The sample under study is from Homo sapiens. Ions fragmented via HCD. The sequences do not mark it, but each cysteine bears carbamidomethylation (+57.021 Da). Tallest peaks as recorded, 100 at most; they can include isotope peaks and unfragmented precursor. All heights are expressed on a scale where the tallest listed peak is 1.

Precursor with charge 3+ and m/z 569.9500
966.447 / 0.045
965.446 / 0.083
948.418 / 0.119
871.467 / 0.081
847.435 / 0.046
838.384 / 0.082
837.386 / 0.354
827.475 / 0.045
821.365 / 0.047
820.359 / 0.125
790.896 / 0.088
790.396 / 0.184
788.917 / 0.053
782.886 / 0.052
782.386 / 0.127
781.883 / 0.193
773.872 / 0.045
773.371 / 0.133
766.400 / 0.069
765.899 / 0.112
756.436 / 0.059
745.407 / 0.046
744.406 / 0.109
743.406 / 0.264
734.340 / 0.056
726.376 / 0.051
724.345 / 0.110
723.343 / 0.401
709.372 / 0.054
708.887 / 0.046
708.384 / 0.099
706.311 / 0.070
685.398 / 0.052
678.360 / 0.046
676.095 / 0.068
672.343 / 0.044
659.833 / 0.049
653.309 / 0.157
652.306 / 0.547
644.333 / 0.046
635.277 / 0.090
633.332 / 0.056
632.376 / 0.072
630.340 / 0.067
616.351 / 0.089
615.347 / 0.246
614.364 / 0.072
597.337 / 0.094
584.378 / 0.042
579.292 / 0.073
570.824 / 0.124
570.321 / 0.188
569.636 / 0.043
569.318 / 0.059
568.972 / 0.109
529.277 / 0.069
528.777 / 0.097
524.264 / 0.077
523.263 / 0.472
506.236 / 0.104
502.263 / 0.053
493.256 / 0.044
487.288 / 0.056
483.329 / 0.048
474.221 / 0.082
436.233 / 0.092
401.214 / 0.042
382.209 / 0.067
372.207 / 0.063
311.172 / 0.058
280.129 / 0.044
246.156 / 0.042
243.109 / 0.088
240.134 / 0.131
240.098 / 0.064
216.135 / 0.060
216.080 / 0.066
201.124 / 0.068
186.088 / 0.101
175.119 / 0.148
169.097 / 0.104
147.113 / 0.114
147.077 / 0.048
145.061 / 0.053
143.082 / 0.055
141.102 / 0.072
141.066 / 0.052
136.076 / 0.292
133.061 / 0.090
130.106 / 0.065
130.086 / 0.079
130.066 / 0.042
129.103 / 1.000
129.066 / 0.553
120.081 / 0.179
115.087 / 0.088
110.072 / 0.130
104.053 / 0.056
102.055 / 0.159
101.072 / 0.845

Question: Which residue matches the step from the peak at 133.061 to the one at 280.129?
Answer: Gap of 147.068 observed, consistent with residue mass 147.068 for phenylalanine (F).

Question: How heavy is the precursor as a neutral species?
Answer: The expression (m/z − 1.00728) × 3 evaluates to 1706.828 Da.

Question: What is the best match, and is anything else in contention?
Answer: GAGSKTLQQNAESRFN
How sure: 99%

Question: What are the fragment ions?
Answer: a2 101.072, E immonium 102.055, F immonium 120.081, b2 129.066, y1 133.061, int(GS) 145.061, b3 186.088, int(SK) 216.135, int(QN) 243.109, y2 280.129, b8 2+ 372.207, b5 401.214, y3 436.233, y8-H2O 2+ 474.221, b10 2+ 493.256, b6 502.263, y4-NH3 506.236, y4 523.263, y4 isotope 524.264, b11 2+ 528.777, b11 2+ isotope 529.277, b7-H2O 597.337, b7 615.347, b7 isotope 616.351, y5-NH3 635.277, y5 652.306, y5 isotope 653.309, y6-NH3 706.311, y6 723.343, y6 isotope 724.345, b8-NH3 726.376, b8 743.406, b8 isotope 744.406, b8 2nd isotope 745.407, y14-NH3 2+ 781.883, y14-NH3 2+ isotope 782.386, y14-NH3 2+ 2nd isotope 782.886, y14 2+ 790.396, y14 2+ isotope 790.896, y7-NH3 820.359, y7-NH3 isotope 821.365, y7 837.386, y7 isotope 838.384, b9 871.467, y8-NH3 948.418, y8 965.446, y8 isotope 966.447

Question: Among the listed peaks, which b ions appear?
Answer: b2, b3, b5, b6, b7, b8, b9, b10 and b11.

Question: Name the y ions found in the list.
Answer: y1, y2, y3, y4, y5, y6, y7, y8 and y14.

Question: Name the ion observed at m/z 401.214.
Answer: m/z 401.214: b5, the first 5 residues (GAGSK), charge 1+.

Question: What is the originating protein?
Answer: BAG family molecular chaperone regulator 2 (BAG2, O95816), residues 196 to 211.